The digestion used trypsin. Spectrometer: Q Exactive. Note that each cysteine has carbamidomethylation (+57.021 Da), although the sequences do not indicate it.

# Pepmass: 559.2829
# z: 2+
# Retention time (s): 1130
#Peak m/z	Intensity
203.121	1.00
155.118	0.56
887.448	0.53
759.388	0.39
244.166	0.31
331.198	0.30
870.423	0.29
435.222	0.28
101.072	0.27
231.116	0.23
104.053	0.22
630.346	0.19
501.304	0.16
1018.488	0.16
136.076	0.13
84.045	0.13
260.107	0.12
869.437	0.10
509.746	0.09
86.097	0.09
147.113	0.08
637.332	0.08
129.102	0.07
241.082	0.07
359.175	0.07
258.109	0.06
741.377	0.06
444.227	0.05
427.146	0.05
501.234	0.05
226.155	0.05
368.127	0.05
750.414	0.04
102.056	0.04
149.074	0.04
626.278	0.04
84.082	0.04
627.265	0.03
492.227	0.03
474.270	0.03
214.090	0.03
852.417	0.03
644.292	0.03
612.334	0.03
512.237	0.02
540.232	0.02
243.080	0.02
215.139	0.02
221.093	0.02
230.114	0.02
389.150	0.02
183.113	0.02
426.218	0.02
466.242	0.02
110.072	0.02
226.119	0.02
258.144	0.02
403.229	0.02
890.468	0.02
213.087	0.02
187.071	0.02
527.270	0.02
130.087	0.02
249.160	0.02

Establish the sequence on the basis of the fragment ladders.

The neutral mass is 1116.551 Da for the 2+ precursor at m/z 559.2829.

Starting from water plus a proton (19.018), the y series reads from the C-terminus:
y1 147.113: +128.095 = K
y2 244.166: +97.053 = P
y3 331.198: +87.032 = S
y5 501.304: +170.106 = a gap that fits A + V, or G + L/I (order open)
y6 630.346: +129.042 = E
y7 759.388: +129.042 = E
y8 887.448: +128.060 = Q
y9 1018.488: +131.040 = M
How far from the last y ion to MH+? 99.07 = V

Beginning at a proton (1.007), read the b ions from the N-terminus:
b2 231.116: +230.109 = a gap that fits E + T, or M + V (order open)
b3 359.175: +128.059 = Q

From these steps alone: VMQEE[170.106 Da]SPK.

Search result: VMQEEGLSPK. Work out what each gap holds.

- GL: calculated 170.106, observed 170.106
Calculated mass 1116.549 Da; observed 1116.551 Da.

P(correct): 99%
Ions assigned: 203.121 = a2+; 887.448 = y8+; 759.388 = y7+; 244.166 = y2+; 331.198 = y3+; 870.423 = y8-NH3+; 435.222 = y8-H2O++; 101.072 = immonium Q; 231.116 = b2+; 104.053 = immonium M; 630.346 = y6+; 501.304 = y5+; 1018.488 = y9+; 84.045 = immonium E-H2O; 260.107 = int(MQ); 869.437 = y8-H2O+; 509.746 = y9++; 86.097 = immonium L/I; 147.113 = y1+; 129.102 = y1-H2O+; 359.175 = b3+; 258.109 = int(QE); 741.377 = y7-H2O+; 444.227 = y8++; 501.234 = y9-NH3++; 226.155 = y2-H2O+; 102.056 = immonium E; 84.082 = immonium K-NH3; 612.334 = y6-H2O+; 230.114 = int(QE-CO); 389.150 = int(MQE); 258.144 = int(GLS); 187.071 = int(EG); 130.087 = y1-NH3+